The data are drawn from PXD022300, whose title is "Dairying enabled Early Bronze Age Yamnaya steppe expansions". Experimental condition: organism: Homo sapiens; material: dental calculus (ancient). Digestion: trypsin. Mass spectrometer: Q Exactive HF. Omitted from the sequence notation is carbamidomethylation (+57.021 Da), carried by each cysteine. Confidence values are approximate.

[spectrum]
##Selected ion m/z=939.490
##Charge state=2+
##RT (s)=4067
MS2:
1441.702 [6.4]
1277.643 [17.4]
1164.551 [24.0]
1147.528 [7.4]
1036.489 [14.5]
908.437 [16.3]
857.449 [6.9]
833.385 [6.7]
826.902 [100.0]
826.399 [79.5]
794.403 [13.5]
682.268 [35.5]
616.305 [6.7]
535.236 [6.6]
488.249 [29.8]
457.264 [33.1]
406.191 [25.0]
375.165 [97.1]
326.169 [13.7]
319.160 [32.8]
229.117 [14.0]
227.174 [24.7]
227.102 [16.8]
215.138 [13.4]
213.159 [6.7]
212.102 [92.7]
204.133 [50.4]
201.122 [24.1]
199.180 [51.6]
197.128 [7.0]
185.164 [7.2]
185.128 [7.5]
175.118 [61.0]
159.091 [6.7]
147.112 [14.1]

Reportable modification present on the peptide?
Yes. The peptide carries the following: oxidation on M11 and deamidation on N14.

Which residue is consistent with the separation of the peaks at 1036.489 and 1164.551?
A difference of 128.062 is observed; it matches glutamine (Q), residue mass 128.059.

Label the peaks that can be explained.
- y1, 147.11
- y2, 204.13
- y3, 319.16
- y4, 406.19
- y5, 535.24
- y6, 682.27
- y8, 908.44
- y9, 1036.49
- y10, 1164.55
- y11, 1277.64
- y14(2+), 826.40
- b2, 227.17
- y10-NH3, 1147.53
- y14-CH4SO(2+), 794.40
- a2, 199.18
- int(PN), 212.10
- int(PNY), 375.17
- int(LPNY), 488.25
- int(PNYLQ), 616.31
- y14(2+)+i, 826.90

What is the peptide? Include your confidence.
LLPNYLQQLIM[Oxidation]ESN[Deamidated]GK (confidence 99%)

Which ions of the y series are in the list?
y1, y2, y3, y4, y5, y6, y8, y9, y10, y11 and y14.

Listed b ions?
b2.

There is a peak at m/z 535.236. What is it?
m/z 535.236 = y5; the last 5 residues (ESNGK), charge 1+.

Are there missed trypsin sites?
No site was missed.